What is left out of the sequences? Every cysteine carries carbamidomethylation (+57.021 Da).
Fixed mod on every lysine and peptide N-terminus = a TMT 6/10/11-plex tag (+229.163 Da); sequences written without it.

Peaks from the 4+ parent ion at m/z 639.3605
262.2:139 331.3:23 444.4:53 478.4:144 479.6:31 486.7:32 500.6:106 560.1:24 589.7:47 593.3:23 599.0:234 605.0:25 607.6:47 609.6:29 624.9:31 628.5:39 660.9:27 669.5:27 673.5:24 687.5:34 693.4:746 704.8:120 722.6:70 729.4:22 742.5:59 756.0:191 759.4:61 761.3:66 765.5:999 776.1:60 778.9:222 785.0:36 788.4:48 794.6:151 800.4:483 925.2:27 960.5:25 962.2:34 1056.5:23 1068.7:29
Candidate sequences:
1. TLPGMNRPIQVKPADSESR (firm)
Molecular formula: C104[13C]8H190N30[15N]2O33S
Precursor mass error: +1.0 ppm
Matched intensity: 64%
Cleavages seen: 11 of 18
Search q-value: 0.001
Precursor neutral mass: 2553.413 Da
Stretches of unproven order: P3-M5, N6-R7, P8-I9, P13-A14, S16-E17, S18-R19
Assignments:
262.2	y2
331.3	b1
444.4	b2
478.4	y4
479.6	y4 M+1
500.6	b7^2
560.1	y8^2
593.3	y5
599.0	b12^3
669.5	b10^2
673.5	y10^2
693.4	b15^3
704.8	y17^3
729.4	b5
765.5	b17^3
778.9	y12^2
1068.7	a8

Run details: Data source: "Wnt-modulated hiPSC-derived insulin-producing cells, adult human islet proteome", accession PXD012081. The sample under study is from Homo sapiens. Experimental condition: run type: fraction series; material: hiPSC-derived pancreatic endocrine cells and adult pancreatic islets (mixed in TMT pool); extract: basic pH reversed-phase peptide fraction. The digesting enzyme was trypsin. Instrument = Orbitrap Fusion; fragmentation = CID. The fragment scans are low resolution (about ±0.5 m/z).